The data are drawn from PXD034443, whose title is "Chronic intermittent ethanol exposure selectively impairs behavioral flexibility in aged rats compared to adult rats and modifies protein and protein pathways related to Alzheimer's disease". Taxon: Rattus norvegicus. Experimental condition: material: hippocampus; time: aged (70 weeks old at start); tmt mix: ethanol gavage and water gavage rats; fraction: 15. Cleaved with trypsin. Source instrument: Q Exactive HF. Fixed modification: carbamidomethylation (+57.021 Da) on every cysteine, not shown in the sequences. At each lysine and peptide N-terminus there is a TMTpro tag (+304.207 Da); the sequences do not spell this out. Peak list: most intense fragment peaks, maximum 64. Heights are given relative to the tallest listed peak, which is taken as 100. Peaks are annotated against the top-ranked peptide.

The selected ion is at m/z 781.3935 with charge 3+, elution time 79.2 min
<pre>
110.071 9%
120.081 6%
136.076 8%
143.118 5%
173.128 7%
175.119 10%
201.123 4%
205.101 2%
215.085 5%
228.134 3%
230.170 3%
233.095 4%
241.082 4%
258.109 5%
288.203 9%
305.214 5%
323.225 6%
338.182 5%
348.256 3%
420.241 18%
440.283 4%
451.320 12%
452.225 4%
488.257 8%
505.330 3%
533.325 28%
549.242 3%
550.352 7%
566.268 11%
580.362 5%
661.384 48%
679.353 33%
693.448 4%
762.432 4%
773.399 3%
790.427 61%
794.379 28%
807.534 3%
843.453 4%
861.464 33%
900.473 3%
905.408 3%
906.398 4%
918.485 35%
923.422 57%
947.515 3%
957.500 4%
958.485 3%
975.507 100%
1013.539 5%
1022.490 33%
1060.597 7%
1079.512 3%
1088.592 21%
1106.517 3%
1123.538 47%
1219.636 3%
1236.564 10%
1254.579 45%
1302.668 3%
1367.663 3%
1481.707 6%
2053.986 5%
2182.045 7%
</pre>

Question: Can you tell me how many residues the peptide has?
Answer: 18 residues in total.

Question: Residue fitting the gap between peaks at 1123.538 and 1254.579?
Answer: The interval measures 131.041 and matches methionine (M), residue mass 131.040.

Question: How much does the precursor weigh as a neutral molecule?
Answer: In daltons, 2341.159, from (m/z − 1.00728) × 3.

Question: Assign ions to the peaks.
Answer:
* 175.119 = y1
* 338.182 = y2
* 452.225 = y3
* 566.268 = y4
* 679.353 = y5
* 794.379 = y6
* 923.422 = y7
* 1022.490 = y8
* 1123.538 = y9
* 1254.579 = y10
* 1367.663 = y11
* 1481.707 = y13
* 420.241 = b1
* 533.325 = b2
* 661.384 = b3
* 790.427 = b4
* 861.464 = b5
* 918.485 = b6
* 975.507 = b7
* 1088.592 = b8
* 1219.636 = b9
* 549.242 = y4-NH3
* 906.398 = y7-NH3
* 1106.517 = y9-NH3
* 1236.564 = y10-H2O
* 773.399 = b4-NH3
* 843.453 = b5-H2O
* 900.473 = b6-H2O
* 957.500 = b7-H2O
* 958.485 = b7-NH3
* 1302.668 = b10-H2O
* 505.330 = a2
* 762.432 = a4
* 947.515 = a7
* 1060.597 = a8
* 173.128 = internal TV-CO
* 201.123 = internal TV
* 205.101 = internal MT-CO
* 215.085 = internal MT-H2O
* 228.134 = internal LN
* 233.095 = internal MT
* 258.109 = internal QE
* 136.076 = Y immonium
* 305.214 = tag ion

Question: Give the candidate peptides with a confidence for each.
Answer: DIQEAGGIMTVEDLNNYR
Certainty: firm

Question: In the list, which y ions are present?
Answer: y1, y2, y3, y4, y5, y6, y7, y8, y9, y10, y11 and y13.

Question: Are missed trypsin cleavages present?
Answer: The peptide contains none.